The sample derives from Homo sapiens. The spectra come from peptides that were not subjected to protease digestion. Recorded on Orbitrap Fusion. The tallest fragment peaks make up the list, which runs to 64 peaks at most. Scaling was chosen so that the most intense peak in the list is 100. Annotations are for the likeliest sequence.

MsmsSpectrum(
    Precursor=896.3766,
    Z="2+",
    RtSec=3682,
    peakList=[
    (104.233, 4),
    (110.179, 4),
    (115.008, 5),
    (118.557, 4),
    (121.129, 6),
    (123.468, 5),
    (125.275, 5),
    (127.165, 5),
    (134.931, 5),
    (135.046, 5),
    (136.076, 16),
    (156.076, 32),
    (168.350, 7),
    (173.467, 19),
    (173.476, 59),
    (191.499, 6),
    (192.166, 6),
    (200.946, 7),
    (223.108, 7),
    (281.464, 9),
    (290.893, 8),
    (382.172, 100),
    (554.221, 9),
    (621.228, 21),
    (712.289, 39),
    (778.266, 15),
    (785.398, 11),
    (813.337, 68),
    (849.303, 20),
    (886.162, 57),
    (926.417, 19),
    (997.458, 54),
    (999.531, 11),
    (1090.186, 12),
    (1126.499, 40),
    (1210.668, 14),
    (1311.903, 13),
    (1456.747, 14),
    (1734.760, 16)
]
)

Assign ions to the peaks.
156.08 = y1 | 382.17 = y3 | 554.22 = y5 | 712.29 = y7 | 813.34 = y8 | 926.42 = y9 | 997.46 = y10 | 1126.50 = y11 | 778.27 = b6-NH3 | 849.30 = b7-NH3 | 223.11 = a2 | 136.08 = immonium Y

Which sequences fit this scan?
#1 YSDNWEAITGTGDPEH - 99%

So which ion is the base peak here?
m/z 382.172 is assigned as y3, that is, the last 3 residues (PEH), charge 1+.